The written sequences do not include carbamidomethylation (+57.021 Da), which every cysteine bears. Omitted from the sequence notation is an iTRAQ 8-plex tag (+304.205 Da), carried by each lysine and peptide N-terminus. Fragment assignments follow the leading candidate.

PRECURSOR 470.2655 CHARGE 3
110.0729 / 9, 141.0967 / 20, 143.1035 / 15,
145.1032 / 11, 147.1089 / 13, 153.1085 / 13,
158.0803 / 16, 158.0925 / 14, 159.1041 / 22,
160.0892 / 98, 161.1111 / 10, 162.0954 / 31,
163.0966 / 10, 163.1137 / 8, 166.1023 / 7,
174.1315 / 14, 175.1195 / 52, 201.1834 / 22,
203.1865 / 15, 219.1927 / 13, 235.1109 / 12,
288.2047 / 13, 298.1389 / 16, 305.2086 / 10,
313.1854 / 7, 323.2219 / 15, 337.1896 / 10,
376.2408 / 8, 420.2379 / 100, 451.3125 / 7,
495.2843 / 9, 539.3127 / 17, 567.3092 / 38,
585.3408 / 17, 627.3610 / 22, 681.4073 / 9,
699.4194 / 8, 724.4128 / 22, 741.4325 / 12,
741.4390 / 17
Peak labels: 158.0925 y1-NH3, 175.1195 y1, 298.1389 PAE internal, 420.2379 b1, 495.2843 y8++, 539.3127 a2, 567.3092 b2, 627.3610 y5-NH3, 724.4128 y6-NH3, 741.4390 y6
Matches:
* DFTPAELRR	98%
Mods: only the fixed ones | Theoretical neutral mass: 1407.7777 Da | Precursor error: -2.2 ppm | Intensity explained: 39% | Residues the ladder does not order: P4-R8

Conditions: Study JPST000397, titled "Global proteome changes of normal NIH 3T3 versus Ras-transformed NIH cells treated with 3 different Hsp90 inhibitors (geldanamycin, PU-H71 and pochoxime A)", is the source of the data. The sample under study is from Mus musculus. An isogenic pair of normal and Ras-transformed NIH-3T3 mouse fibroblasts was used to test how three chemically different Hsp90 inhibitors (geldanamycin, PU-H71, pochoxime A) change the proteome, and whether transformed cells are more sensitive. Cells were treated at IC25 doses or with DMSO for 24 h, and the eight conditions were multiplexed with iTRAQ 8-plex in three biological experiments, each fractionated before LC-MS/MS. Sample details: material: cultured fibroblast cells; time: 24 h treatment; medium: DMEM with 10% fetal bovine serum; mixed in run: normal NIH-3T3 and Ras-transformed NIH-3T3 cells treated with vehicle (DMSO), geldanamycin, PU-H71 or pochoxime A. Proteolysis was carried out with trypsin. Instrument | TripleTOF 5600.